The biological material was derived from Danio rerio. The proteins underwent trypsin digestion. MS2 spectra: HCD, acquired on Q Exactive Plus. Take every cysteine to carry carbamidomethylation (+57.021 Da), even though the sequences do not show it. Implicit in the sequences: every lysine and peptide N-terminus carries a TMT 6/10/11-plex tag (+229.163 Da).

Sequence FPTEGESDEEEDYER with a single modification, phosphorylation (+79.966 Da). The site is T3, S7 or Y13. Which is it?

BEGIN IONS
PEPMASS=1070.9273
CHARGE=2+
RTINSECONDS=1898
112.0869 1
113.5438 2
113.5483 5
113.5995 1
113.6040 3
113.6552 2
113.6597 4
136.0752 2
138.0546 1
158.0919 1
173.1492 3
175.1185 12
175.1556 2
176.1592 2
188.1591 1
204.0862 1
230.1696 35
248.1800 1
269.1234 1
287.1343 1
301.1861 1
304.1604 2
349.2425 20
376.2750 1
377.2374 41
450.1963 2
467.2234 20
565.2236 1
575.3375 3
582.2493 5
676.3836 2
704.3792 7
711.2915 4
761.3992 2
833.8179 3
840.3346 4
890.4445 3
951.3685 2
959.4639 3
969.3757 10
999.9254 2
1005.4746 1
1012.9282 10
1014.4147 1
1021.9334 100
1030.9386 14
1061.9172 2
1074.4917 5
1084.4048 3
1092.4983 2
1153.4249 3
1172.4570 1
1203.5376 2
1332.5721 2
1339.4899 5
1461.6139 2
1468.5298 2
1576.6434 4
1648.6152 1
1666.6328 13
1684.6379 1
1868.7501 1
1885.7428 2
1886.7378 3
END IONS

S7 fits b3 at 575.3375, b4 at 704.3792 and b6 at 890.4445; the alternative, T3, fails to. Fits S7, not Y13: y3 at 467.2234, y4 at 582.2493 and y7 at 969.3757. The modification lies on S7, hence FPTEGES(+79.97)DEEEDYER.

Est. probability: 0.99
What each peak is:
175.1185  y1
304.1604  y2
467.2234  y3
582.2493  y4
711.2915  y5
840.3346  y6
969.3757  y7
1084.4048  y8
377.2374  b1
575.3375  b3
704.3792  b4
761.3992  b5
890.4445  b6
1172.4570  b8
158.0919  y1-NH3
287.1343  y2-NH3
450.1963  y3-NH3
565.2236  y4-NH3
951.3685  y7-H2O
1153.4249  y9-H3PO4
1339.4899  y11-H3PO4
1468.5298  y12-H3PO4
1666.6328  y14-H3PO4
833.8179  y14-H3PO4^2
959.4639  b7-H3PO4
1074.4917  b8-H3PO4
1203.5376  b9-H3PO4
1332.5721  b10-H3PO4
1461.6139  b11-H3PO4
1576.6434  b12-H3PO4
1868.7501  b14-H3PO4
349.2425  a1
676.3836  a4
1021.9334  precursor-H3PO4^2
1061.9172  precursor-H2O^2
112.0869  R-NH3 immonium
136.0752  Y immonium
230.1696  whole tag